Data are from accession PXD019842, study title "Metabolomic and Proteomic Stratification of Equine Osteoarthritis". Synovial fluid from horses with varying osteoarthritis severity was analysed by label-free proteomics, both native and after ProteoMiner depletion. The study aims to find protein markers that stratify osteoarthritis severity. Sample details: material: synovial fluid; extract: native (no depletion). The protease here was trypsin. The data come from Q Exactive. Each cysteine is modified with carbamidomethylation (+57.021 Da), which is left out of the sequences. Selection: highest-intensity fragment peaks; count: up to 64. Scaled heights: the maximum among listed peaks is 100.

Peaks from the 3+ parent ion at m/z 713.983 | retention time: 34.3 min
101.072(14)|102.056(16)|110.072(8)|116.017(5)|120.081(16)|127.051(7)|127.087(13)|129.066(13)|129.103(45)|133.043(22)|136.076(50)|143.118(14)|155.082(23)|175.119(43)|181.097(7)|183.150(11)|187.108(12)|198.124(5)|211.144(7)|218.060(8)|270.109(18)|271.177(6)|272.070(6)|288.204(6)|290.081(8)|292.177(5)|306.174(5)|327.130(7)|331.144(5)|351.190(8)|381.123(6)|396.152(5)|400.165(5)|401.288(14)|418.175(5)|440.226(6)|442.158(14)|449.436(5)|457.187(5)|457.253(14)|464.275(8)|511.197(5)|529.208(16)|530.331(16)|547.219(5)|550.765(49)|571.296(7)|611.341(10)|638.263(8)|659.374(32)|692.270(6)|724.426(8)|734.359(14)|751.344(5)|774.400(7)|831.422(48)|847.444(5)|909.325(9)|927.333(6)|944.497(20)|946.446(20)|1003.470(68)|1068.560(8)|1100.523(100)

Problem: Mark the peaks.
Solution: 102.056 a1, 127.087 internal-PG-CO, 133.043 C(cam) immonium, 136.076 Y immonium, 155.082 internal-PG, 175.119 y1, 183.150 internal-IP-CO, 211.144 internal-IP, 218.060 internal-CG, 270.109 internal-PGD, 271.177 y2-NH3, 272.070 b2-H2O, 288.204 y2, 290.081 b2, 327.130 internal-PGDG, 331.144 internal-CGI, 381.123 internal-YCG, 400.165 b3-H2O, 401.288 y3, 418.175 b3, 442.158 internal-PGDGD, 529.208 b4-H2O, 530.331 y4, 547.219 b4, 550.765 y10^2, 659.374 y5, 692.270 b5-H2O, 774.400 y6, 831.422 y7, 909.325 b7-H2O, 927.333 b7, 946.446 y8, 1003.470 y9, 1100.523 y10

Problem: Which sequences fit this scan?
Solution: ECKEYCGIPGDGDEELLR - 99%

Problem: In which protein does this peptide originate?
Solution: Inter-alpha-trypsin inhibitor (P04365), residues 108 to 125 (shared; other genes: 1).

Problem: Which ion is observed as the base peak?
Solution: You are looking at y10 at m/z 1100.523, which corresponds to the last 10 residues (PGDGDEELLR), charge 1+.